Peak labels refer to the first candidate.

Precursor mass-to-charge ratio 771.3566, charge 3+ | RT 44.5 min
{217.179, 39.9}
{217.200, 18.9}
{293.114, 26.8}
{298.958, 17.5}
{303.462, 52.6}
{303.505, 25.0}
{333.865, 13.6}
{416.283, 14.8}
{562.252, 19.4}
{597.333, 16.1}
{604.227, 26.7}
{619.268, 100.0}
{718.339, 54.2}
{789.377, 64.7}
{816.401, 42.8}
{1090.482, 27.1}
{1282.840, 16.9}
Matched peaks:
562.252: y5
619.268: y6 +G
718.339: y7 +V
789.377: y8 +A
293.114: b2 +YE
Assignment: YEASSIAVNADTSDVAVGGDDQK
How sure: probable, 90%
Competing matches: -
Calculated mass: 2311.0452 Da | Precursor error: +1.2 ppm | Share of listed intensity explained: 46% | Cleavages seen: 5 of 22 | Order not fixed by the main ion series: Y1-E2, A3-V15, G19-K23

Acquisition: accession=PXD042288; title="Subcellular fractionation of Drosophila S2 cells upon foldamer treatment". Sample organism: Drosophila melanogaster. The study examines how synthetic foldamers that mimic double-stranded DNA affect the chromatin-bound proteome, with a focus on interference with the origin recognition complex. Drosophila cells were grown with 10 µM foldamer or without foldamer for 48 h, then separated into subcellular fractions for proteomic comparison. Sample conditions: material: cultured cells; medium: Schneider's Drosophila medium; time: 48 h. Digestion was done with trypsin. Instrument: Q Exactive HF, HCD.